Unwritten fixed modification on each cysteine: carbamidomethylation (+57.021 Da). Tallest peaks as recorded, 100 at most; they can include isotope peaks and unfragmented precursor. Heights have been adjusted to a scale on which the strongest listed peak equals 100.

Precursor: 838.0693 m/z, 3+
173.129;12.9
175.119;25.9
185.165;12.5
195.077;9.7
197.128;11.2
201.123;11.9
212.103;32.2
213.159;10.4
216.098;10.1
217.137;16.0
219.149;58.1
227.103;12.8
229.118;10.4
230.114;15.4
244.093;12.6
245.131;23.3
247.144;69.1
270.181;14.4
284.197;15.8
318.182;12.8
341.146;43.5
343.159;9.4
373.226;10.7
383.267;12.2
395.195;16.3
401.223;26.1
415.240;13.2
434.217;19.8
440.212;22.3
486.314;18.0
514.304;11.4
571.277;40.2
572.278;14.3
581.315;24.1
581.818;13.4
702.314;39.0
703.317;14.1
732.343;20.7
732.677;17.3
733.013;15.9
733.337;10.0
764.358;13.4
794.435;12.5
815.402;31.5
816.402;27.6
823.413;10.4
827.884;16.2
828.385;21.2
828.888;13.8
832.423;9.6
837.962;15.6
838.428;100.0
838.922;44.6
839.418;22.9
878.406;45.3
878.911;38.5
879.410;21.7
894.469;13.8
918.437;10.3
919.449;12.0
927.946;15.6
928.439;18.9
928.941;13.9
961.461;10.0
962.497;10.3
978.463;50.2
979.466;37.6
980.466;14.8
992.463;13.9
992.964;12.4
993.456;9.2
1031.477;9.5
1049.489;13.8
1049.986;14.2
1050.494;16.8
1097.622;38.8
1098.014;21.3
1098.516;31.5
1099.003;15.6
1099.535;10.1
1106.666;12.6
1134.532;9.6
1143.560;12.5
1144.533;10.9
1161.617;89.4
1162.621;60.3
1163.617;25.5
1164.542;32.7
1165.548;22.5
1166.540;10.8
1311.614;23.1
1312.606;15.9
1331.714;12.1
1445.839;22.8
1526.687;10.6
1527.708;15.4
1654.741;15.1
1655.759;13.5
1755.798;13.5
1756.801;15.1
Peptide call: VFAPNEVTGASQFWYLMHQMR, probability 99%
Error: +1.3 ppm
Explained intensity: 54%
Bond coverage: 16 of 20
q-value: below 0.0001
Protein match: Ribosomal protein L18 (Esi_0321_0011, D8LL36)
Organism: Ectocarpus siliculosus
Labelled peaks:
- 175.119: y1
- 212.103: TGA-H2O internal
- 216.098: GAS internal
- 219.149: a2
- 230.114: TGA internal
- 247.144: b2
- 318.182: b3
- 341.146: PNE internal
- 343.159: NEV internal
- 415.240: b4
- 434.217: y3
- 440.212: PNEV internal
- 571.277: y4
- 572.278: y4 iso1
- 702.314: y5
- 703.317: y5 iso1
- 732.343: y18^3
- 732.677: y18^3 iso1
- 733.013: y18^3 iso2
- 815.402: y6
- 816.402: y6 iso1
- 827.884: y13^2
- 828.385: y13^2 iso1
- 828.888: y13^2 iso2
- 878.406: y14^2
- 878.911: y14^2 iso1
- 879.410: y14^2 iso2
- 927.946: y15^2
- 928.439: y15^2 iso1
- 928.941: y15^2 iso2
- 978.463: y7
- 979.466: y7 iso1
- 980.466: y7 iso2
- 992.463: y16^2
- 992.964: y16^2 iso1
- 1031.477: b18-NH3^2
- 1049.489: y17^2
- 1049.986: y17^2 iso1
- 1050.494: y17^2 iso2
- 1098.014: y18^2
- 1098.516: y18^2 iso1
- 1164.542: y8
- 1165.548: y8 iso1
- 1311.614: y9
- 1526.687: y11
- 1654.741: y13
- 1655.759: y13 iso1
- 1755.798: y14
- 1756.801: y14 iso1

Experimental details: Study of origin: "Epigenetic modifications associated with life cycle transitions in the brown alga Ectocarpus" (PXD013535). The sample was obtained from Ectocarpus siliculosus. The sample: strain: Ec32; material: histones from isolated nuclei; extract: acid-extracted histones, SDS-PAGE gel band, protease digest. Proteolytic enzyme: trypsin. Which instrument and fragmentation? Q Exactive HF-X and HCD.